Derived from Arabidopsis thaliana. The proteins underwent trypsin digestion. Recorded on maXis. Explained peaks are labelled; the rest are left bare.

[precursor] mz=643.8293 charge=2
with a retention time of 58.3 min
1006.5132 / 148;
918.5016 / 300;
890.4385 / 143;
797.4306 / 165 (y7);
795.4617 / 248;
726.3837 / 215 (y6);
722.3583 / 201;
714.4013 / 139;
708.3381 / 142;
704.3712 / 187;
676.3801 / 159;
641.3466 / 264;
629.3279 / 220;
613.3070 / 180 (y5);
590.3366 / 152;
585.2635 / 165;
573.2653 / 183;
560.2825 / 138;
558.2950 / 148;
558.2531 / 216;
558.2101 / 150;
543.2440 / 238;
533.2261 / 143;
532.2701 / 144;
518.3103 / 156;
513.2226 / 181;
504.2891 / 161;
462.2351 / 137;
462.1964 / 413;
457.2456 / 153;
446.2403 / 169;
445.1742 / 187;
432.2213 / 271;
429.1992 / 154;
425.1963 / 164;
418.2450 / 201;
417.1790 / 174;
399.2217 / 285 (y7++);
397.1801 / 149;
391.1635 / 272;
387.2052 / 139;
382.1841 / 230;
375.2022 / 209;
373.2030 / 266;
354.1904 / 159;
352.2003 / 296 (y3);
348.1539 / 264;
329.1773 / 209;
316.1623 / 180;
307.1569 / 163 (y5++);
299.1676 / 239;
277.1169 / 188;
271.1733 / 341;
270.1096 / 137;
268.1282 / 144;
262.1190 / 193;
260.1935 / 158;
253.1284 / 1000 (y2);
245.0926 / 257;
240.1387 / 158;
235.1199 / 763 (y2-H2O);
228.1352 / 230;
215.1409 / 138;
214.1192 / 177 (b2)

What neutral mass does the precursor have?
In daltons, 1285.644, from (m/z − 1.00728) × 2.

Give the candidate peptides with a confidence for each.
VNFEALNFVPH (99%)

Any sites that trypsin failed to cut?
Missed sites: 0.

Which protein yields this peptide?
O-fucosyltransferase 31 (OFUT31, Q7Y030), residues 246 to 256; the same sequence is also encoded elsewhere (other genes: 3).

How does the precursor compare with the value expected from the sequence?
The m/z should be 643.8300 in theory, so the error is -1.1 ppm.